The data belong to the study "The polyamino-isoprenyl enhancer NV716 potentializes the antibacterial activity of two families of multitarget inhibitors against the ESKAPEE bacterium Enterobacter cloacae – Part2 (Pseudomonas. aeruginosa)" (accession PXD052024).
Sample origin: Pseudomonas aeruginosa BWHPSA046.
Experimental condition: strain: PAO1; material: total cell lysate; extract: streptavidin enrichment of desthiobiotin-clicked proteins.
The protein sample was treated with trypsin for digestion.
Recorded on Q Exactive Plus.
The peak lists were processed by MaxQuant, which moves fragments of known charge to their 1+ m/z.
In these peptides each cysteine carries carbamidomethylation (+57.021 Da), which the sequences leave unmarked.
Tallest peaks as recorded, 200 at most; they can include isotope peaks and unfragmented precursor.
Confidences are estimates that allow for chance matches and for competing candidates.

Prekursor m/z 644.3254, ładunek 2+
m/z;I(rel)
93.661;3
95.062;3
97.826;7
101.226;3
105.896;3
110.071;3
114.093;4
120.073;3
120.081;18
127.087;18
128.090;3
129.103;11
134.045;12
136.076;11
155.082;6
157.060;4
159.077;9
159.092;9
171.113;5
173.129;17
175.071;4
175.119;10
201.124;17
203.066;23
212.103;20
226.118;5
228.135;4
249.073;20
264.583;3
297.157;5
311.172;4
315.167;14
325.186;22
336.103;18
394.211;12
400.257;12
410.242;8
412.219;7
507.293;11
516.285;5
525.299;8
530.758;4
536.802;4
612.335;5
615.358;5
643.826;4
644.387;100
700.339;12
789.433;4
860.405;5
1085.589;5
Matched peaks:
134.05 → y1
159.08 → b2
249.07 → y2
297.16 → b4-H2O
315.17 → b4
325.19 → int. LPN
336.10 → y3
410.24 → b5-H2O
412.22 → int. PNIS
507.29 → b6-H2O
612.34 → int. PNISIS
860.41 → y8
Top candidate: ASVGLPNISISDD 0.99
Chemical formula: C54H90N14O22
Calculated mass: 1286.6354 Da
Backbone bonds with an ion: 6 of 12
Measured neutral mass: 1286.636 Da
Residues the ladder does not order: A1-S2, V3-G4, P6-I10